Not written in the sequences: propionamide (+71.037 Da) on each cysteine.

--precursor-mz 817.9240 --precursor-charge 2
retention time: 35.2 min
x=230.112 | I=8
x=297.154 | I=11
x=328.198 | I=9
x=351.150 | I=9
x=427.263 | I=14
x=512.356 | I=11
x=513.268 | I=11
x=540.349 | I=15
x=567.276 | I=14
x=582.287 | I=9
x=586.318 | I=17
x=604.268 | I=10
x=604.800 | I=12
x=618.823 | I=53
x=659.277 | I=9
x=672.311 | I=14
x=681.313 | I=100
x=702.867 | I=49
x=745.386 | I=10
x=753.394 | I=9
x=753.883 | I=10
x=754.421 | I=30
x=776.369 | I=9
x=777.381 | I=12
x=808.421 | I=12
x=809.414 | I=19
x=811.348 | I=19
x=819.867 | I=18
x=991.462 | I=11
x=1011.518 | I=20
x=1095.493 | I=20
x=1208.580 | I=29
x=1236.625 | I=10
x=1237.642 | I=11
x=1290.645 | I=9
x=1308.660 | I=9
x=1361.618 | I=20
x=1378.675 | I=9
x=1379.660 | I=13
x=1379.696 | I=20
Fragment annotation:
y4	567.276
y6	811.348
y9	1095.493
y10	1208.580
y10++	604.800
y12	1378.675
y13++	753.883
b3	328.198
b4	427.263
b5	540.349
a5	512.356
parent-NH3++	809.414
Match: KQAVIGNLDEEQYK [99%]
Mods: none | Elemental formula: C71H115N19O25 | Calculated mass: 1633.8312 Da | Mass error: +1.4 ppm | Share of listed intensity explained: 26% | Bond coverage: 7 of 13 | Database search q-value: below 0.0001 | Protein's organism: Homo sapiens | Precursor neutral mass: 1633.833 Da
Likely interfering peptide: GATPAPQAGEPSPGLGAR [z=2] - b3 230.112, y8 754.421, y11 1011.518, y13 1236.625

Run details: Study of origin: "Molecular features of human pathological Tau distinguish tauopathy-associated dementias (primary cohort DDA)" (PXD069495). The sample is from Homo sapiens. Proteins were digested with trypsin. The experiment used timsTOF Pro as its mass spectrometer.